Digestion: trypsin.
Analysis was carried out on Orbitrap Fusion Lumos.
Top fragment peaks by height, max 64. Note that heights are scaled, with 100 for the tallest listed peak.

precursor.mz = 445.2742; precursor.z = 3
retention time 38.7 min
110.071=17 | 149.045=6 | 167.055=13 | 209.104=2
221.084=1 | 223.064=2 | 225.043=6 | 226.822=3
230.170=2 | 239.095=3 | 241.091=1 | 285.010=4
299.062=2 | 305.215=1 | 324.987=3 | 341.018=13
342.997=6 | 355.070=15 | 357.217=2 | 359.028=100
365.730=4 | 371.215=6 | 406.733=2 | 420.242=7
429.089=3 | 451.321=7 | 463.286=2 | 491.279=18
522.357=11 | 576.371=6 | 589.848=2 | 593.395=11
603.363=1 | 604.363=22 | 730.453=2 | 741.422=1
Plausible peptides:
1. [TMTpro]-DAIHAAK[TMTpro]	almost certain, 99%
Modifications: a TMTpro tag on the N-terminus and a TMTpro tag on K7
Theoretical neutral mass: 1332.8011 Da
Mass error: -0.2 ppm
Explained intensity: 38%
Backbone bonds with an ion: 6 of 6
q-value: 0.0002
Measured neutral mass: 1332.801 Da
Stretches of unproven order: none
Interpreted peaks: 604.363 is b3, 491.279 is b2, 110.071 is Imm-H, 593.395 is y3, 522.357 is y2, 420.242 is b1, 451.321 is y1, 371.215 is b4++, 576.371 is a3, 365.730 is y4++, 406.733 is b5++, 730.453 is y4, 357.217 is y4-NH3++, 463.286 is a2, 305.215 is tag ion, 741.422 is b4